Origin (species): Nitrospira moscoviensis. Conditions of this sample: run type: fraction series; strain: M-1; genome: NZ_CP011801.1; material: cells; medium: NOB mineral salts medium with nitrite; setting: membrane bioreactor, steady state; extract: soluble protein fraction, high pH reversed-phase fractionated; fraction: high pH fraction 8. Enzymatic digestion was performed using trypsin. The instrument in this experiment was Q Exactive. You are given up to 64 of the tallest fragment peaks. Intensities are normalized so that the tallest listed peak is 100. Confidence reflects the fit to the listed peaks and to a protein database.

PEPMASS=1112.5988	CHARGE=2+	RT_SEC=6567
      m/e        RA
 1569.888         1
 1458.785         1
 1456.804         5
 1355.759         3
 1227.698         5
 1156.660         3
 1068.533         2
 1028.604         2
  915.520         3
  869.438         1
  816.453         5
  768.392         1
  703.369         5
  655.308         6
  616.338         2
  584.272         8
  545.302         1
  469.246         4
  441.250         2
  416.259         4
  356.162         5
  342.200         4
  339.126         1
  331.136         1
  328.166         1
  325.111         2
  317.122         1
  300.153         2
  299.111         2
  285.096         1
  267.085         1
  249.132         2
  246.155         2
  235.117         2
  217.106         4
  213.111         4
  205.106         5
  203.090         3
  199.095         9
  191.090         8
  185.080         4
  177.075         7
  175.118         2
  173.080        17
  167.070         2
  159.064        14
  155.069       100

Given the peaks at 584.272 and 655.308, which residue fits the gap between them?
A difference of 71.036 is observed; it matches alanine (A), residue mass 71.037.

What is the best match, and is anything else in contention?
(pyro)-QMLLDALTQAQLVLSAEGLAR (99%)

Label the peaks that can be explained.
175.118 -> y1, 246.155 -> y2, 300.153 -> int LDA, 328.166 -> a3, 342.200 -> int LLD, 356.162 -> b3, 416.259 -> y4, 441.250 -> a4, 469.246 -> b4, 545.302 -> y5, 584.272 -> b5, 616.338 -> y6, 655.308 -> b6, 703.369 -> y7, 768.392 -> b7, 816.453 -> y8, 869.438 -> b8, 915.520 -> y9, 1028.604 -> y10, 1068.533 -> b10, 1156.660 -> y11, 1227.698 -> y12, 1355.759 -> y13, 1456.804 -> y14, 1569.888 -> y15